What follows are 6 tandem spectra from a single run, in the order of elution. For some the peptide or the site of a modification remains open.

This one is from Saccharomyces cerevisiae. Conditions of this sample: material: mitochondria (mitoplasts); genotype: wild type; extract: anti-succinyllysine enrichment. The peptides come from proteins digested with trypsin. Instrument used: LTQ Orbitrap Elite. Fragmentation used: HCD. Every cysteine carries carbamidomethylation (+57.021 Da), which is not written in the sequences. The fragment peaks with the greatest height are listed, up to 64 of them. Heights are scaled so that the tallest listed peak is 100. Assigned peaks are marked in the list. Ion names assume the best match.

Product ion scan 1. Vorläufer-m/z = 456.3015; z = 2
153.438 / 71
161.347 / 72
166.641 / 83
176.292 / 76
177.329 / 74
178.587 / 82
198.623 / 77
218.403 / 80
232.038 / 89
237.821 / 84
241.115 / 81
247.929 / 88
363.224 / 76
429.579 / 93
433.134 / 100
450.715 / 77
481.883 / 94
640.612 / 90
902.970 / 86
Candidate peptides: unknown
Observed mass: 910.588 Da

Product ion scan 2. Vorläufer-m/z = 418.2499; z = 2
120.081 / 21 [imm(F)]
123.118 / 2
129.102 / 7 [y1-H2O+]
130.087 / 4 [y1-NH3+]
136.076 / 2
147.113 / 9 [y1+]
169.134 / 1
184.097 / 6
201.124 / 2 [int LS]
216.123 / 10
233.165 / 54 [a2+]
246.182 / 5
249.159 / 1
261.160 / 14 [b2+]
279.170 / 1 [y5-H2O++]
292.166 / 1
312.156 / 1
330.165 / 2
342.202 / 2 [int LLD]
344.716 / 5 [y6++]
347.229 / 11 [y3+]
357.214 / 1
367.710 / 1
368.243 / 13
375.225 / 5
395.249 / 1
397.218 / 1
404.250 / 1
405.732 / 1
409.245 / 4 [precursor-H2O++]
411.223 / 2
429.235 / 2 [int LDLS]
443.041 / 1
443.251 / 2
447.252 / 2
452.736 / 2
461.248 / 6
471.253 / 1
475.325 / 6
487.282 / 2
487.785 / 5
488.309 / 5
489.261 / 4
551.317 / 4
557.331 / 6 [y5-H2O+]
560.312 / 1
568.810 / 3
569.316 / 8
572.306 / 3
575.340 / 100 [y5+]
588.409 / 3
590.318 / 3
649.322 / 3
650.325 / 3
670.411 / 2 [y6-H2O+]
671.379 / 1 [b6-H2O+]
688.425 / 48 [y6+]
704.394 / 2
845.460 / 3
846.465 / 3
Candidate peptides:
1. FLLDLSK	0.50
2. something else	0.50
Observed mass: 834.485 Da

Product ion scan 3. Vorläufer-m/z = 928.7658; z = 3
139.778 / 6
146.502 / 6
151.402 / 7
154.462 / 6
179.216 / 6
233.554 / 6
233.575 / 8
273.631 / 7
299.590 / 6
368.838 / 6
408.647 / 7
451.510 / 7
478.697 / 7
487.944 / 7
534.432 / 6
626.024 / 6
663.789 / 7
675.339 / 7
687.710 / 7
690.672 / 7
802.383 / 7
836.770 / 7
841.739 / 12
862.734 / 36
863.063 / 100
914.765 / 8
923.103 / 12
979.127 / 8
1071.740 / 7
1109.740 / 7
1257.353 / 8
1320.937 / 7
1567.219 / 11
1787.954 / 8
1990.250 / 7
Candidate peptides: no confident match
Observed mass: 2783.276 Da

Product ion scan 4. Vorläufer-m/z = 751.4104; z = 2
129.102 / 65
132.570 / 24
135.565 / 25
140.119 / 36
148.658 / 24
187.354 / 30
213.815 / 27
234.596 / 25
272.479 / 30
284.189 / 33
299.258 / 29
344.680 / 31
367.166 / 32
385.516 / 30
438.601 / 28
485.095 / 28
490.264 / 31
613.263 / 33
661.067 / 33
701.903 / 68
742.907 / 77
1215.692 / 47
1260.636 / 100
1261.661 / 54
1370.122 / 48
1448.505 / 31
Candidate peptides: unknown
Observed mass: 1500.806 Da

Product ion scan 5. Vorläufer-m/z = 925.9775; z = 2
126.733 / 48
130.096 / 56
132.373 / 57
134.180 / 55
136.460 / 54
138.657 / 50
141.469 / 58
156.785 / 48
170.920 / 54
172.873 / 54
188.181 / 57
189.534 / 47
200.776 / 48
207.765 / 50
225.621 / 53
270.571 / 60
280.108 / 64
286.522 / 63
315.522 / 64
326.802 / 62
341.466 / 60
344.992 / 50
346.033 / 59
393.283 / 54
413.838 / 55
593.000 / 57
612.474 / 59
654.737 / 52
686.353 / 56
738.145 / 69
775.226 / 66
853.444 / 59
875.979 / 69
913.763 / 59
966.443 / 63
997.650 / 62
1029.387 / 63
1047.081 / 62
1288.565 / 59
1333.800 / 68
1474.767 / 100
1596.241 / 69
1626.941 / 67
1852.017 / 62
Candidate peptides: none found
Observed mass: 1849.940 Da

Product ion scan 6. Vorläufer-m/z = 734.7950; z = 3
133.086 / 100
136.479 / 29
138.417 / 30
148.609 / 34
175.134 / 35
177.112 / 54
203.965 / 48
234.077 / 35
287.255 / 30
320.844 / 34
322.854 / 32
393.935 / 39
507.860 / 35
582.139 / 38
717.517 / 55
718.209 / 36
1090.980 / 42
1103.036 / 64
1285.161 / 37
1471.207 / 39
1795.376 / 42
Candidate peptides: unknown
Observed mass: 2201.363 Da